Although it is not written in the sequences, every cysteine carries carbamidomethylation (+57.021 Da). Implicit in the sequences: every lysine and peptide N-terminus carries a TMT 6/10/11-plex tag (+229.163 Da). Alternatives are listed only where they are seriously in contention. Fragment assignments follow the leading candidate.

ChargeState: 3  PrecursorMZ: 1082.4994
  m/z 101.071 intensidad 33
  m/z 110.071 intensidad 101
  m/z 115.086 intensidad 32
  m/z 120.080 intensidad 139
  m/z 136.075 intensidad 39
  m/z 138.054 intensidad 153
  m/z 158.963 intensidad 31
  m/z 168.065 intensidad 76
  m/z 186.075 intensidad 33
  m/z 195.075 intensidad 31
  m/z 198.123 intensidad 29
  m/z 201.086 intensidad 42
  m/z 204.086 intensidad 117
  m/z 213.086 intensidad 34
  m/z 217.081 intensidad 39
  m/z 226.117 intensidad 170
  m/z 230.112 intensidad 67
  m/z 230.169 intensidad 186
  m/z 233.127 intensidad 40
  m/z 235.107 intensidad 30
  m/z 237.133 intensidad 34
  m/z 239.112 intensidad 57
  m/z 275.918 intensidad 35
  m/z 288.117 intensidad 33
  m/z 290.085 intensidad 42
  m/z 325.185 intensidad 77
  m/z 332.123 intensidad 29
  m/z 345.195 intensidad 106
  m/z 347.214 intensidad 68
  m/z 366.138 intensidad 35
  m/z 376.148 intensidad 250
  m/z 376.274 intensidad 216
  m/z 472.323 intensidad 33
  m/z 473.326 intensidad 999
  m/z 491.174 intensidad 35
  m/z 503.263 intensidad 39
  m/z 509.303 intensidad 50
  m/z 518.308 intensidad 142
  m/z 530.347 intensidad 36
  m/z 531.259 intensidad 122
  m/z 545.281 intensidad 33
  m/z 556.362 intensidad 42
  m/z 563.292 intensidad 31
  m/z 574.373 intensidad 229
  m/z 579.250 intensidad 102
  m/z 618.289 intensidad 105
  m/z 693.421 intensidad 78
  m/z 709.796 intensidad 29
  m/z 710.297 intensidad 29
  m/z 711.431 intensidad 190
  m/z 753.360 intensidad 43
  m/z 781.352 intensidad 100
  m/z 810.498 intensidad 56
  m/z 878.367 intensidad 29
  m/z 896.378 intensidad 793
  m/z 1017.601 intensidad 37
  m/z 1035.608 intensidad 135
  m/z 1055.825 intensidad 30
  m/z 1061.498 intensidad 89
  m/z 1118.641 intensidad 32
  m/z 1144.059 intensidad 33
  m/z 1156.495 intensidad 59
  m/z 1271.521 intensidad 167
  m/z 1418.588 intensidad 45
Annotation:
376.274,y1 +K
473.326,y2 +P
574.373,y3 +T
711.431,y4 +H
810.498,y5 +V
1035.608,y7 +PQ
518.308,y7^2
345.195,b1 +D
531.259,b3 +GE
618.289,b4 +S
781.352,b5 +Y
896.378,b6 +D
1156.495,b8 +PY
1271.521,b9 +D
1418.588,b10 +F
556.362,y3-H2O
693.421,y4-H2O
347.214,y4-H2O^2
1017.601,y7-H2O
509.303,y7-H2O^2
1118.641,y8-CH4SO
878.367,b6-H2O
503.263,a3
753.360,a5
198.123,PQ-CO internal
201.086,EA internal
213.086,DP internal
217.081,ES internal
226.117,PQ internal
230.112,TQ internal
235.107,FS internal
237.133,VH internal
239.112,HT internal
288.117,SEA internal
325.185,PQV internal
376.148,YDP internal
491.174,DPYD internal
563.292,PQVHT internal
101.071,imm(Q)
110.071,imm(H)
120.080,imm(F)
136.075,imm(Y)
230.169,whole tag
Top hit: DGESYDPYDFSEAETQM(+15.99)PQVHTPK
Estimated confidence: 99%
Modifications: oxidation on M17
Chemical formula: C136[13C]8H211N31[15N]2O50S
Precursor mass error: -4.6 ppm
Share of listed intensity explained: 83%
Cleavages seen: 14 of 23
Protein's organism: Mus musculus
Neutral mass: 3244.476 Da

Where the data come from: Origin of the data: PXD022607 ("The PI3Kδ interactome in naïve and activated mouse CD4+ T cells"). The biological source of the sample is Mus musculus. Experimental condition: material: CD4+ T cell blasts; extract: streptavidin affinity purification; mixed: p110δ-AviTag vs control pull-down, unstimulated vs TCR-stimulated. Proteolytic enzyme: trypsin. Acquisition: HCD on Q Exactive Plus.